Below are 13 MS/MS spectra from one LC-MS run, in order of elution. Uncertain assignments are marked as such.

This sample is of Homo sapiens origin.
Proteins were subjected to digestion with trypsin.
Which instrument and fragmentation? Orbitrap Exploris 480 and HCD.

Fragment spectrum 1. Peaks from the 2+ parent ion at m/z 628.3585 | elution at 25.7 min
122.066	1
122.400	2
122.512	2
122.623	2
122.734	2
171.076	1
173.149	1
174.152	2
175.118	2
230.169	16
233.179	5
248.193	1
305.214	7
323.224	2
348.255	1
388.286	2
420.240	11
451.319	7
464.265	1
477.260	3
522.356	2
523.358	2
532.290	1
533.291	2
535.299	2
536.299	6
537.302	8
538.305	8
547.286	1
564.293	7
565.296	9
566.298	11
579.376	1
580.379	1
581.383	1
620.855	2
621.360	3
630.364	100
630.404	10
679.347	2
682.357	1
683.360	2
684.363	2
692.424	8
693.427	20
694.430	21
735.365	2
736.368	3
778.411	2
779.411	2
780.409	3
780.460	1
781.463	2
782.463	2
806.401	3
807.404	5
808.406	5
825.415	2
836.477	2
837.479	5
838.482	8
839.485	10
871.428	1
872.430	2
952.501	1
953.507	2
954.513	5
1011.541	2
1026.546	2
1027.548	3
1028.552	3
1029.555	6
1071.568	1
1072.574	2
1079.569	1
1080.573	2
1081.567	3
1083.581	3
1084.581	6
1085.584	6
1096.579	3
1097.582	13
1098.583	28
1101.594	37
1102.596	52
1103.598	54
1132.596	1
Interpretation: [+304.2071]-DGSP[+15.9949]GAK[+304.2071]
Reliability: 0.40
Alternatives: anything else (prob. 0.60)
Assigned peaks: 451.319 = y1 +K[+304.2071], 522.356 = y2 +A, 579.376 = y3 +G, 692.424 = y4 +P[+15.9949], 836.477 = y6 +GS, 420.240 = b1 +[+304.2071]-D, 477.260 = b2 +G, 564.293 = b3 +S, 536.299 = a3, 305.214 = whole tag

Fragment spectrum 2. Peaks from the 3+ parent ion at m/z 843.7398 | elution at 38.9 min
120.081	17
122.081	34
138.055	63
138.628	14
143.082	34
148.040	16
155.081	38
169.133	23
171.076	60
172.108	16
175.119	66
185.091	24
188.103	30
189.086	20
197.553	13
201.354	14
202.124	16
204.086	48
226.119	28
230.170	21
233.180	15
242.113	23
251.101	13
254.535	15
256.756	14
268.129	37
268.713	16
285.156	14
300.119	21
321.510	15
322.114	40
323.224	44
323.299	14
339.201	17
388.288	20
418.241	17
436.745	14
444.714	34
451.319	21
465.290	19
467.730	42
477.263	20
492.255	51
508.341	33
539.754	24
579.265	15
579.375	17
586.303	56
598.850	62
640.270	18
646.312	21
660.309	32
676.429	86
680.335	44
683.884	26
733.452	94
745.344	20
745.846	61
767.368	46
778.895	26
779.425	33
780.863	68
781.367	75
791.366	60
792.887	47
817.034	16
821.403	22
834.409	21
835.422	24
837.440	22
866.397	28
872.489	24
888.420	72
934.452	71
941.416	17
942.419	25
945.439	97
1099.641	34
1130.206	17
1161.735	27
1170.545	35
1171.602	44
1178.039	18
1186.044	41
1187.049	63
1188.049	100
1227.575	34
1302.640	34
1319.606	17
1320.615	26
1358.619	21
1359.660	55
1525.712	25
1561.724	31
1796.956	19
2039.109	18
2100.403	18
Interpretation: [+304.2071]-RGP[+15.9949]P[+15.9949]GAP[+15.9949]GEMGPQGPP[+15.9949]GEP[+15.9949]GFR
Reliability: 0.35
Alternatives: anything else (prob. 0.65)
Assigned peaks: 175.119 = y1 +R, 492.255 = y4 +P[+15.9949]GF, 791.366 = y7 +P[+15.9949]GE, 888.420 = y8 +P, 444.714 = y8^2, 945.439 = y9 +G, 1170.545 = y11 +PQ, 1227.575 = y12 +G, 1358.619 = y13 +M, 872.489 = b6, 436.745 = b6^2, 1171.602 = b9 +P[+15.9949]GE, 586.303 = b9^2, 1302.640 = b10 +M, 1359.660 = b11 +G, 680.335 = b11^2, 792.887 = b13^2 +PQ, 821.403 = b14^2 +G, 1178.039 = b21^2, 660.309 = y6-H2O, 242.113 = int(P[+15.9949]GA), 268.129 = int(GPP[+15.9949]), 300.119 = int(P[+15.9949]GE), 120.081 = immonium F

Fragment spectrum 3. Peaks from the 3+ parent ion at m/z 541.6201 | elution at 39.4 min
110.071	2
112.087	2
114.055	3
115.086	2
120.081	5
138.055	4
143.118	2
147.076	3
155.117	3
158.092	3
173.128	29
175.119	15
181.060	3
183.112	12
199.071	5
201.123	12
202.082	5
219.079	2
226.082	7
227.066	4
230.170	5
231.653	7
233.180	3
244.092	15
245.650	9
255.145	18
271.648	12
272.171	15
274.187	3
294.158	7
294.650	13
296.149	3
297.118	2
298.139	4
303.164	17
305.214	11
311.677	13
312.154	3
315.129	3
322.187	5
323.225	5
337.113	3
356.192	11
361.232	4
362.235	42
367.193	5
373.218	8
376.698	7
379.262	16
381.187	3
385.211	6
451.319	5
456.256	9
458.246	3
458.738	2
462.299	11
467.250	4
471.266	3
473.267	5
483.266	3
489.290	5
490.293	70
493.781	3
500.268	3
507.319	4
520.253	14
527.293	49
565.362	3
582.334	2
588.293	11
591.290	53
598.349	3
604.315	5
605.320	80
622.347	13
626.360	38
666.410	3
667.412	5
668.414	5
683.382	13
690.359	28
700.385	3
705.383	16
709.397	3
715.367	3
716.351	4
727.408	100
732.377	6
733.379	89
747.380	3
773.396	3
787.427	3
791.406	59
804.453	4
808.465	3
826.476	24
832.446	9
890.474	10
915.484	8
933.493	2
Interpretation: [+304.2071]-GQDQVTVAM[+15.9949]TPR
Reliability: 0.99
Alternatives: nothing close
Theoretical neutral mass: 1621.8418 Da
Backbone bonds with an ion: 11 of 11
Residues the ladder does not order: none
Assigned peaks: 175.119 = y1 +R, 272.171 = y2 +P, 373.218 = y3 +T, 520.253 = y4 +M[+15.9949], 591.290 = y5 +A, 296.149 = y5^2, 690.359 = y6 +V, 791.406 = y7 +T, 890.474 = y8 +V, 362.235 = b1 +[+304.2071]-G, 490.293 = b2 +Q, 605.320 = b3 +D, 733.379 = b4 +Q, 832.446 = b5 +V, 933.493 = b6 +T, 158.092 = y1-NH3, 255.145 = y2-NH3, 356.192 = y3-NH3, 456.256 = y4-CH4SO, 527.293 = y5-CH4SO, 626.360 = y6-CH4SO, 727.408 = y7-CH4SO, 773.396 = y7-H2O, 826.476 = y8-CH4SO, 473.267 = b2-NH3, 588.293 = b3-NH3, 715.367 = b4-H2O, 716.351 = b4-NH3, 915.484 = b6-H2O, 462.299 = a2, 705.383 = a4, 804.453 = a5, 173.128 = int(VT-CO), 183.112 = int(VT-H2O), 201.123 = int(VT), 219.079 = int(AM[+15.9949]), 244.092 = int(QD), 112.087 = immonium R-NH3, 305.214 = whole tag

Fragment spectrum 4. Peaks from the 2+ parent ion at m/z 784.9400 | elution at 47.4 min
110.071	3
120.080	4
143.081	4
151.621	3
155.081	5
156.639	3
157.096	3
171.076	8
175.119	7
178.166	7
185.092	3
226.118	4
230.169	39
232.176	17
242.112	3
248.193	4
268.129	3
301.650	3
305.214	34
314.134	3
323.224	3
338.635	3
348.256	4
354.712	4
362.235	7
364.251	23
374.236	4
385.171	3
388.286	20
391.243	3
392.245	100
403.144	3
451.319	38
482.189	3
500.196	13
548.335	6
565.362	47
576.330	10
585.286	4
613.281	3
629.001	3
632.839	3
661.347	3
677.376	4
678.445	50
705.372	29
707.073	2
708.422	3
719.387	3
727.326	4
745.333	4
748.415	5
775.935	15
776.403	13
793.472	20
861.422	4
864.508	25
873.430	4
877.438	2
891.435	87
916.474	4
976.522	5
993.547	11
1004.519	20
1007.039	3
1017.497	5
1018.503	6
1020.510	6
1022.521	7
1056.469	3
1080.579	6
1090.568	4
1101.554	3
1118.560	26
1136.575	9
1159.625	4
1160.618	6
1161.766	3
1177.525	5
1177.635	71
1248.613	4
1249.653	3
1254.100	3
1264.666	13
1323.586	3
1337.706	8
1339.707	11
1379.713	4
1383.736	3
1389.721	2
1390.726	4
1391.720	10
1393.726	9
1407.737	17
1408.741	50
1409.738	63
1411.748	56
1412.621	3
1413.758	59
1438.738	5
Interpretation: [+304.2071]-SPSQ[+0.9840]ADINK[+304.2071]
Reliability: 0.99
Alternatives: nothing close
Theoretical neutral mass: 1567.8703 Da
Backbone bonds with an ion: 8 of 8
Residues the ladder does not order: none
Assigned peaks: 451.319 = y1 +K[+304.2071], 565.362 = y2 +N, 678.445 = y3 +I, 793.472 = y4 +D, 864.508 = y5 +A, 993.547 = y6 +Q[+0.9840], 1080.579 = y7 +S, 1177.635 = y8 +P, 392.245 = b1 +[+304.2071]-S, 576.330 = b3 +PS, 705.372 = b4 +Q[+0.9840], 776.403 = b5 +A, 891.435 = b6 +D, 1004.519 = b7 +I, 1118.560 = b8 +N, 976.522 = y6-NH3, 1159.625 = y8-H2O, 1160.618 = y8-NH3, 873.430 = b6-H2O, 364.251 = a1, 548.335 = a3, 677.376 = a4, 748.415 = a5, 1090.568 = a8, 775.935 = precursor-H2O^2, 157.096 = int(PS-CO), 185.092 = int(PS), 314.134 = int(PSQ[+0.9840]), 385.171 = int(PSQ[+0.9840]A), 403.144 = int(SQ[+0.9840]AD), 500.196 = int(PSQ[+0.9840]AD), 613.281 = int(PSQ[+0.9840]ADI), 305.214 = whole tag

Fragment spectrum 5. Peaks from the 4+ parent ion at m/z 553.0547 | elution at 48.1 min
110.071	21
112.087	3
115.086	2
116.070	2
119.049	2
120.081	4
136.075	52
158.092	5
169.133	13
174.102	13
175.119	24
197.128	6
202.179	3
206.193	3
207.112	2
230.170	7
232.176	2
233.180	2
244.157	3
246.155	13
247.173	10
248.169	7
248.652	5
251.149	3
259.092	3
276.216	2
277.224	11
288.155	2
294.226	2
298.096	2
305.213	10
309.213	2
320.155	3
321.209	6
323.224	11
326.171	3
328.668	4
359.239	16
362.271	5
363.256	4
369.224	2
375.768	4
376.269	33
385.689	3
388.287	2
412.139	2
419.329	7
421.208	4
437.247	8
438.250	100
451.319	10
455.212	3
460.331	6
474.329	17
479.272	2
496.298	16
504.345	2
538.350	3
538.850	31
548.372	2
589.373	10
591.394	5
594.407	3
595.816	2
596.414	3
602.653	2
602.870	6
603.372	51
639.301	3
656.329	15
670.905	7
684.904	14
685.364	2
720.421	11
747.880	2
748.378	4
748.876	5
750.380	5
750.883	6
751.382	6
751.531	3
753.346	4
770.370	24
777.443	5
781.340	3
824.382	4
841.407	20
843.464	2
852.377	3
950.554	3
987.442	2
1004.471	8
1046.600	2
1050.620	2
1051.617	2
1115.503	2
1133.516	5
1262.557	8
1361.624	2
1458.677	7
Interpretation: no reliable match

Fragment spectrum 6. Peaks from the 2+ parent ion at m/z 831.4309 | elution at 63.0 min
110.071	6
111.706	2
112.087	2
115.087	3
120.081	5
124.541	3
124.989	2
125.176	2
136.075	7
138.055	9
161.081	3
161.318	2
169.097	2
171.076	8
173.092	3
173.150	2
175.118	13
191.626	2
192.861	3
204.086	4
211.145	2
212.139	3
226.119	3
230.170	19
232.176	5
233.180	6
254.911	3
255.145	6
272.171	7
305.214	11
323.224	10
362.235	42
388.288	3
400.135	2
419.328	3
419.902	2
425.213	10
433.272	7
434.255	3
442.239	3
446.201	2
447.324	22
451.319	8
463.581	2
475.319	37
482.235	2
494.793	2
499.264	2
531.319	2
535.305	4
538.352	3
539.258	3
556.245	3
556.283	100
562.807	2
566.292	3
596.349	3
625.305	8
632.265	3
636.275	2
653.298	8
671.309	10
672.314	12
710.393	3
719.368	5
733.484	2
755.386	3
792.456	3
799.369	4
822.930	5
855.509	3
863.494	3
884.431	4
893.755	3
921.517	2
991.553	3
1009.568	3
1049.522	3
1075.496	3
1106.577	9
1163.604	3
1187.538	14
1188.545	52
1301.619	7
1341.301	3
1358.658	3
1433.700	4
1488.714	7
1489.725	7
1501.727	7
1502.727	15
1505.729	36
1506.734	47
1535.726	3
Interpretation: [+304.2071]-GIP[+15.9949]GFAGADGGP[+15.9949]GPR
Reliability: 0.70
Alternatives: anything else (prob. 0.30)
Assigned peaks: 175.118 = y1 +R, 272.171 = y2 +P, 442.239 = y4 +P[+15.9949]G, 499.264 = y5 +G, 556.283 = y6 +G, 671.309 = y7 +D, 799.369 = y9 +GA, 1187.538 = y13, 362.235 = b1 +[+304.2071]-G, 475.319 = b2 +I, 792.456 = b5 +P[+15.9949]GF, 863.494 = b6 +A, 991.553 = b8 +GA, 1106.577 = b9 +D, 1163.604 = b10 +G, 255.145 = y2-NH3, 425.213 = y4-NH3, 482.235 = y5-NH3, 539.258 = y6-NH3, 653.298 = y7-H2O, 447.324 = a2, 171.076 = int(P[+15.9949]G), 446.201 = int(P[+15.9949]GFAG), 112.087 = immonium R-NH3, 120.081 = immonium F, 305.214 = whole tag

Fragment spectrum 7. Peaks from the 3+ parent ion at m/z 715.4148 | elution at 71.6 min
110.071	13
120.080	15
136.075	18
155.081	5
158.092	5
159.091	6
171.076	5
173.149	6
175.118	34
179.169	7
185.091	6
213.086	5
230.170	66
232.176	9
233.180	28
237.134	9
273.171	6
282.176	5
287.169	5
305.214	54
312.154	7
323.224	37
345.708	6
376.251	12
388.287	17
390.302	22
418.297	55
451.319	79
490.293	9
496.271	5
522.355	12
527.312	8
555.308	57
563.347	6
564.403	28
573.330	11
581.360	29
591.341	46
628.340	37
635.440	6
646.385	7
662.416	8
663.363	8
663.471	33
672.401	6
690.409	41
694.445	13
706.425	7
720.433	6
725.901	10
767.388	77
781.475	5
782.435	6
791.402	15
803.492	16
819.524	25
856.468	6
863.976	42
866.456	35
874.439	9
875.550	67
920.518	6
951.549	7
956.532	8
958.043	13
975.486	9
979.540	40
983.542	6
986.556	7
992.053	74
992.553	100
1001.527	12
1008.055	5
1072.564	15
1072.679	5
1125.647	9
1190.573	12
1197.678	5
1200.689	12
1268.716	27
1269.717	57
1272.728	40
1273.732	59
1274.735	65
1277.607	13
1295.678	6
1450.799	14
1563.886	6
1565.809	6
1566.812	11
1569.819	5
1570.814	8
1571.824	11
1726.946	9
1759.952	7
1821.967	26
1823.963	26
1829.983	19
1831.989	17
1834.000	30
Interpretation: [+304.2071]-IYISGM[+31.9898]APRPSLAK[+304.2071]
Reliability: 0.90
Alternatives: nothing close
Theoretical neutral mass: 2143.2320 Da
Backbone bonds with an ion: 10 of 13
Residues the ladder does not order: G5-M6, P8-R9, P10-S11
Assigned peaks: 451.319 = y1 +K[+304.2071], 522.355 = y2 +A, 635.440 = y3 +L, 819.524 = y5 +PS, 1072.679 = y7 +PR, 1450.799 = y11, 725.901 = y11^2, 1563.886 = y12 +I, 1726.946 = y13 +Y, 863.976 = y13^2, 418.297 = b1 +[+304.2071]-I, 581.360 = b2 +Y, 694.445 = b3 +I, 781.475 = b4 +S, 1001.527 = b6 +GM[+31.9898], 1072.564 = b7 +A, 663.363 = b9^2 +PR, 563.347 = b2-H2O, 390.302 = a1, 136.075 = immonium Y, 305.214 = whole tag

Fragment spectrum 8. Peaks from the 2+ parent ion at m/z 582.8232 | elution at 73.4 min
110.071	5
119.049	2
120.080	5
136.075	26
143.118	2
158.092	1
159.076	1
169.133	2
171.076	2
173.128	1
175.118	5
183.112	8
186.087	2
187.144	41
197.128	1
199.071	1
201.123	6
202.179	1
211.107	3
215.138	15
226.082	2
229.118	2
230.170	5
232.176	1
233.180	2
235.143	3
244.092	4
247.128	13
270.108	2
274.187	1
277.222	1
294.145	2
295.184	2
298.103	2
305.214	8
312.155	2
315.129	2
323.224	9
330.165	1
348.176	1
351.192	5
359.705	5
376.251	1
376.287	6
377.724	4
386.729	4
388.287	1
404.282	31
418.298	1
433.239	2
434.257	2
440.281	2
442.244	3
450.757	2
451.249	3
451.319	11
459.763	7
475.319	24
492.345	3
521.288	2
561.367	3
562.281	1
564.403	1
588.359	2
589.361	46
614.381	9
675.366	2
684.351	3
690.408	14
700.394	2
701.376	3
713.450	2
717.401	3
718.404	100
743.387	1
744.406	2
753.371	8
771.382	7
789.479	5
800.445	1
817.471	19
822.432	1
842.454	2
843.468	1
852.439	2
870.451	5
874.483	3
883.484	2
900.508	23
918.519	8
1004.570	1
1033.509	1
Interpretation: [+304.2071]-VANEVTLN[+0.9840]
Reliability: 0.99
Alternatives: nothing close
Theoretical neutral mass: 1163.6359 Da
Backbone bonds with an ion: 6 of 7
Residues the ladder does not order: L7-N8
Assigned peaks: 247.128 = y2 +LN[+0.9840], 348.176 = y3 +T, 404.282 = b1 +[+304.2071]-V, 475.319 = b2 +A, 589.361 = b3 +N, 718.404 = b4 +E, 817.471 = b5 +V, 918.519 = b6 +T, 229.118 = y2-H2O, 330.165 = y3-H2O, 700.394 = b4-H2O, 701.376 = b4-NH3, 800.445 = b5-NH3, 900.508 = b6-H2O, 376.287 = a1, 561.367 = a3, 690.408 = a4, 789.479 = a5, 158.092 = int(AN-CO), 173.128 = int(VT-CO), 183.112 = int(VT-H2O), 186.087 = int(AN), 187.144 = int(TL-CO), 197.128 = int(TL-H2O), 201.123 = int(VT), 215.138 = int(TL), 226.082 = int(NE-H2O), 244.092 = int(NE), 315.129 = int(ANE), 305.214 = whole tag

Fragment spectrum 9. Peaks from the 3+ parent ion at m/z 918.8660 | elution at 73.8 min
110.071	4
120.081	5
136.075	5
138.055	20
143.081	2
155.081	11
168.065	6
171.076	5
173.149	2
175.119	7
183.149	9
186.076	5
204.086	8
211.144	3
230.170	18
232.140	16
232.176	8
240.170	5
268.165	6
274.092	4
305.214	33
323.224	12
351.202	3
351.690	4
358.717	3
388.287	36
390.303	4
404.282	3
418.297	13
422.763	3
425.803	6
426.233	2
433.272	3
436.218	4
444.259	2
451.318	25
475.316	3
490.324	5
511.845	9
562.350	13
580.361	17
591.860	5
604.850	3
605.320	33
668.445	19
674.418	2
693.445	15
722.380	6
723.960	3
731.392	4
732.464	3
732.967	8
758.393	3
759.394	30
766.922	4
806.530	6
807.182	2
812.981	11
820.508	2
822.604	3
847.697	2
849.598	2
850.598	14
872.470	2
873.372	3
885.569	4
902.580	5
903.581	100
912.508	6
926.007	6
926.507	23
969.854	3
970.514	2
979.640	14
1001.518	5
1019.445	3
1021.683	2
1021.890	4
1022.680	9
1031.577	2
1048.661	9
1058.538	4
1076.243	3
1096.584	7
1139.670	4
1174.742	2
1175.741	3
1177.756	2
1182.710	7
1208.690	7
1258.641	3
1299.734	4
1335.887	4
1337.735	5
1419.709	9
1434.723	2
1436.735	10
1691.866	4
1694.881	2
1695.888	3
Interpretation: [+304.2071]-LK[+304.2071]EC[+47.9847]C[+57.0215]EK[+304.2071]PLLEK[+304.2071]
Reliability: 0.90
Alternatives: nothing close
Theoretical neutral mass: 2753.5814 Da
Backbone bonds with an ion: 11 of 11
Residues the ladder does not order: none
Assigned peaks: 451.318 = y1 +K[+304.2071], 580.361 = y2 +E, 693.445 = y3 +L, 806.530 = y4 +L, 903.581 = y5 +P, 1335.887 = y6 +K[+304.2071], 668.445 = y6^2, 732.967 = y7^2 +E, 812.981 = y8^2 +C[+57.0215], 418.297 = b1 +[+304.2071]-L, 850.598 = b2 +K[+304.2071], 425.803 = b2^2, 979.640 = b3 +E, 490.324 = b3^2, 1419.709 = b6 +C[+47.9847]C[+57.0215]E, 926.507 = b7^2 +K[+304.2071], 1031.577 = b9^2 +PL, 562.350 = y2-H2O, 885.569 = y5-H2O, 723.960 = y7-H2O^2, 390.303 = a1, 822.604 = a2, 722.380 = int(C[+57.0215]EK[+304.2071]), 873.372 = int(K[+304.2071]EC[+47.9847]C[+57.0215]), 305.214 = whole tag

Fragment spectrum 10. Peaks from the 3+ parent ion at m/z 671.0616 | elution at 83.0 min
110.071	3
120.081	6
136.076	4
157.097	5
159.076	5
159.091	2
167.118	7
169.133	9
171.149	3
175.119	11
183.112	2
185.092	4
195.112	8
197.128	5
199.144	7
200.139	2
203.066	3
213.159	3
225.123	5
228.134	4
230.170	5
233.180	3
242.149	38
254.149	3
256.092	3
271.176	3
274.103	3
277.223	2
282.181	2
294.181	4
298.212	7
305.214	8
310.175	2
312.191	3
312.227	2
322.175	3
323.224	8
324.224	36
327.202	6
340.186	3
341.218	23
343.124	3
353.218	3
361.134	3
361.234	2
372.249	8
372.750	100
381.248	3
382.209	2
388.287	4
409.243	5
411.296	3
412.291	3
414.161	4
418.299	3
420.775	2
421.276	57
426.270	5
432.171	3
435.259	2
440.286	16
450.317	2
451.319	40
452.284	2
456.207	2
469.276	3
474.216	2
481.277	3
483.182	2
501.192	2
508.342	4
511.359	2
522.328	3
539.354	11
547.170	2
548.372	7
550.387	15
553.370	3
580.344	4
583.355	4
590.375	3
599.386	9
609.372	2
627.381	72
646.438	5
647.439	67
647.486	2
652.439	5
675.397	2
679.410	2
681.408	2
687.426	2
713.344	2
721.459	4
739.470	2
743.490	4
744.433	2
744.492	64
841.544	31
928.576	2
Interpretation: IQVVVLSASDASPPPVK[+304.2071]
Reliability: 0.99
Alternatives: nothing close
Theoretical neutral mass: 2010.1686 Da
Backbone bonds with an ion: 12 of 16
Residues the ladder does not order: I1-Q2, A8-A11
Assigned peaks: 451.319 = y1 +K[+304.2071], 550.387 = y2 +V, 647.439 = y3 +P, 324.224 = y3^2, 744.492 = y4 +P, 372.750 = y4^2, 841.544 = y5 +P, 421.276 = y5^2, 928.576 = y6 +S, 242.149 = b2 +IQ, 341.218 = b3 +V, 440.286 = b4 +V, 539.354 = b5 +V, 652.439 = b6 +L, 739.470 = b7 +S, 225.123 = b2-NH3, 522.328 = b5-NH3, 721.459 = b7-H2O, 412.291 = a4, 511.359 = a5, 157.097 = int(SP-CO), 159.076 = int(SA), 167.118 = int(PP-CO), 169.133 = int(PV-CO), 171.149 = int(VV-CO), 185.092 = int(SP), 195.112 = int(PP), 197.128 = int(PV), 199.144 = int(VV), 200.139 = int(QV-CO), 203.066 = int(SD), 213.159 = int(VL), 228.134 = int(QV), 256.092 = int(ASD-H2O), 274.103 = int(ASD), 294.181 = int(PPV), 298.212 = int(VVV), 312.227 = int(VVL), 327.202 = int(QVV), 361.134 = int(SASD), 411.296 = int(VVVL), 426.270 = int(QVVV), 305.214 = whole tag

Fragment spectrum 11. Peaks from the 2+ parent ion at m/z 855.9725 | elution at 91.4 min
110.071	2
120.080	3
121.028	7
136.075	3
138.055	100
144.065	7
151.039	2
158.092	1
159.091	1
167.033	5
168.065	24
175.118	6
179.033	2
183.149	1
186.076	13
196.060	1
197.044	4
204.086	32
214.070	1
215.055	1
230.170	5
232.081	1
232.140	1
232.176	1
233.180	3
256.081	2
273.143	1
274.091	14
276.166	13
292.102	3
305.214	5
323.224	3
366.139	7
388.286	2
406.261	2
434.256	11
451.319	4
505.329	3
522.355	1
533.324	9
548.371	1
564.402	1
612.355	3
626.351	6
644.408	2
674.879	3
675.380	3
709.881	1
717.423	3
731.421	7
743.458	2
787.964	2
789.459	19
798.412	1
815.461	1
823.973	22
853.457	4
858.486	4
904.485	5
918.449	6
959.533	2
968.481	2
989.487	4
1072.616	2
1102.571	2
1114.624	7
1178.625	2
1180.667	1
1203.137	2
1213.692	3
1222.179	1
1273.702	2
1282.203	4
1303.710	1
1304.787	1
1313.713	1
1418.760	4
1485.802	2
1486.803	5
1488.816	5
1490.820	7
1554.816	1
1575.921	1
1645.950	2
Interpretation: [+304.2071]-EVPLN[+0.9840]TIIFM[+15.9949]GR
Reliability: 0.90
Alternatives: nothing close
Theoretical neutral mass: 1709.9347 Da
Backbone bonds with an ion: 8 of 11
Residues the ladder does not order: P3-L4, I8-M10
Assigned peaks: 175.118 = y1 +R, 232.140 = y2 +G, 853.457 = y7, 968.481 = y8 +N[+0.9840], 1178.625 = y10 +PL, 434.256 = b1 +[+304.2071]-E, 533.324 = b2 +V, 743.458 = b4 +PL, 858.486 = b5 +N[+0.9840], 959.533 = b6 +T, 1072.616 = b7 +I, 158.092 = y1-NH3, 789.459 = y7-CH4SO, 904.485 = y8-CH4SO, 1114.624 = y10-CH4SO, 1213.692 = y11-CH4SO, 406.261 = a1, 505.329 = a2, 823.973 = precursor-CH4SO^2, 120.080 = immonium F, 305.214 = whole tag

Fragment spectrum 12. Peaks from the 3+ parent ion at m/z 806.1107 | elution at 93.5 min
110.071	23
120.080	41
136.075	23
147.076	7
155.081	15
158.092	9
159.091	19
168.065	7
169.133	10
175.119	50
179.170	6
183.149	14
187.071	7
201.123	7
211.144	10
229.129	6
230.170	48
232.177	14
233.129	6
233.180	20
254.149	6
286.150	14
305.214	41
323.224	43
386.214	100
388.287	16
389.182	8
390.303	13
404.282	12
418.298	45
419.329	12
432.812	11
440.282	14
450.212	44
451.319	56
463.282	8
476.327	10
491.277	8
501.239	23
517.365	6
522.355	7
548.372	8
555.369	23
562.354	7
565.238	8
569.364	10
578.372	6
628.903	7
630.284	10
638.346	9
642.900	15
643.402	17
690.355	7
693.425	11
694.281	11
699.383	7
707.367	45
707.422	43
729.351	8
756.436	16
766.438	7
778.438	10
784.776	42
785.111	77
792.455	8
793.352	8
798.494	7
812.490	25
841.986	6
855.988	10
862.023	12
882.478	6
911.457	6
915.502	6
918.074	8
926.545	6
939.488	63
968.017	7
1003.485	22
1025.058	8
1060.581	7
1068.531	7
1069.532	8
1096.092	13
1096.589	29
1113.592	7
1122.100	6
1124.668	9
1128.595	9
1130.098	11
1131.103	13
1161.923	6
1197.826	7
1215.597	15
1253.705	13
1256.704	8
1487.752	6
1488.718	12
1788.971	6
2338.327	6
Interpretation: no confident match

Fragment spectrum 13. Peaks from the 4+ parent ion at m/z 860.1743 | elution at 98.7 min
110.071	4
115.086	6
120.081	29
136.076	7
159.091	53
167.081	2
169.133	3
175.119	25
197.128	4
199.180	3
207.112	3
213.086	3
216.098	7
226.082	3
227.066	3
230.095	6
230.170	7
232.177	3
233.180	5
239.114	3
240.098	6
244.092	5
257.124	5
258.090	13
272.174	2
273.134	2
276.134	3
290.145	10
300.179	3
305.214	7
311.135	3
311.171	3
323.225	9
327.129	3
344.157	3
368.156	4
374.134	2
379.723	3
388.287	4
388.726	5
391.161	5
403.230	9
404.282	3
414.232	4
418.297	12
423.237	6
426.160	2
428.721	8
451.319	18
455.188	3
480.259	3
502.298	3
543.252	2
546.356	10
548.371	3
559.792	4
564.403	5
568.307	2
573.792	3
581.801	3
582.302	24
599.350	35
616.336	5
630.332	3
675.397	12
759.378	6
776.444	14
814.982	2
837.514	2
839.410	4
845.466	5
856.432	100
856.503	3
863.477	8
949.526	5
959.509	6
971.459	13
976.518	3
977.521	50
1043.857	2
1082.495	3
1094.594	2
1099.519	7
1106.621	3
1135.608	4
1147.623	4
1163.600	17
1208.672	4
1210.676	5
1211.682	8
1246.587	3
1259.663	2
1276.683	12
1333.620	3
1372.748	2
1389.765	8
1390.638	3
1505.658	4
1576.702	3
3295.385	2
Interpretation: [+304.2071]-LQETSNWLLSQQQADGSFQDPC[+57.0215]PVLDR picked at isotope +1
Reliability: 0.99
Alternatives: nothing close
Theoretical neutral mass: 3435.6690 Da
Backbone bonds with an ion: 23 of 26
Residues the ladder does not order: S10-Q13
Assigned peaks: 175.119 = y1 +R, 290.145 = y2 +D, 403.230 = y3 +L, 502.298 = y4 +V, 599.350 = y5 +P, 300.179 = y5^2, 759.378 = y6 +C[+57.0215], 856.432 = y7 +P, 428.721 = y7^2, 971.459 = y8 +D, 1099.519 = y9 +Q, 1246.587 = y10 +F, 1333.620 = y11 +S, 1390.638 = y12 +G, 1505.658 = y13 +D, 1576.702 = y14 +A, 418.297 = b1 +[+304.2071]-L, 546.356 = b2 +Q, 675.397 = b3 +E, 776.444 = b4 +T, 863.477 = b5 +S, 977.521 = b6 +N, 1163.600 = b7 +W, 1276.683 = b8 +L, 1389.765 = b9 +L, 839.410 = y7-NH3, 1082.495 = y9-NH3, 845.466 = b5-H2O, 959.509 = b6-H2O, 1259.663 = b8-NH3, 1372.748 = b9-NH3, 949.526 = a6, 1135.608 = a7, 169.133 = int(PV-CO), 197.128 = int(PV), 213.086 = int(DP), 216.098 = int(SQ), 230.095 = int(PC[+57.0215]-CO), 244.092 = int(QD), 257.124 = int(QQ), 258.090 = int(PC[+57.0215]), 276.134 = int(FQ), 344.157 = int(SQQ), 391.161 = int(FQD), 120.081 = immonium F, 159.091 = immonium W, 305.214 = whole tag